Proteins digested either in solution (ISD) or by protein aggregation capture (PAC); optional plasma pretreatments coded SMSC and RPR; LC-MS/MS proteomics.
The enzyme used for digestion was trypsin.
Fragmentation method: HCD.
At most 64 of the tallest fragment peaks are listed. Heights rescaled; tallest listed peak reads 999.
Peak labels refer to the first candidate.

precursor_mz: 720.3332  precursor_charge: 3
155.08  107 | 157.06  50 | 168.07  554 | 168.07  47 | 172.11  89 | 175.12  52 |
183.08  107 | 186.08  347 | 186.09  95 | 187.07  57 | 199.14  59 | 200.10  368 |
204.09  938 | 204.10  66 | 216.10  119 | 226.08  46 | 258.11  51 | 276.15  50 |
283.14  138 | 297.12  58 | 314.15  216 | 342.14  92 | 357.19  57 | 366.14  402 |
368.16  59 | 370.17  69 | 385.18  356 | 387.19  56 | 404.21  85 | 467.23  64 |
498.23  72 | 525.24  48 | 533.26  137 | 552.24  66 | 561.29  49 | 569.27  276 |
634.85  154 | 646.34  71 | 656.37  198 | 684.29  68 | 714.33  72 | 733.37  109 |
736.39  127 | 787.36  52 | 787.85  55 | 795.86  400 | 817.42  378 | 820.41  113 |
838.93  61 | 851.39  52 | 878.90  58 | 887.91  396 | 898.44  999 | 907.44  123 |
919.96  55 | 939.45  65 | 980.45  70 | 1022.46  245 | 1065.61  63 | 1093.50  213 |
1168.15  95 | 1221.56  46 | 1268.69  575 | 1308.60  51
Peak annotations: y(2) +EK = 276.15; y(3) +Q = 404.21; y(4) +E = 533.26; y(5) +L = 646.34; y(6) +S = 733.37; y(7) +S = 820.41; y(8) +S = 907.44; y(9) +D = 1022.46; y(10) +A = 1093.50; y(11) +Q = 1221.56; y(12) +S = 1308.60; y(15)^2 +PGQ = 795.86; y(17)^2 +PS = 887.91; y(19)^2 +NA = 980.45; b(2) +AQ = 200.10; b(3) +N = 314.15; b(4) +A = 385.18; b(6) +PS = 569.27; b(9) +PGQ = 851.39; y(3)-17 = 387.19; y(15)-17^2 = 787.36; y(17)-18^2 = 878.90; b(2)-17 = 183.08; b(3)-17 = 297.12; b(4)-17 = 368.16; b(6)-17 = 552.24; a(2) = 172.11; a(4) = 357.19; precursor-18^3 = 714.33; internal NAP = 283.14; internal NAPS = 370.17; internal PSPGQ = 467.23; internal PGQSQ = 498.23
Likeliest peptide: AQNAPSPGQSQADSSSLEQEK (prob. 0.99)
Modifications: none | Elemental formula: C86H139N27O38 | Mass error: +0.2 ppm | Neutral mass: 2157.978 Da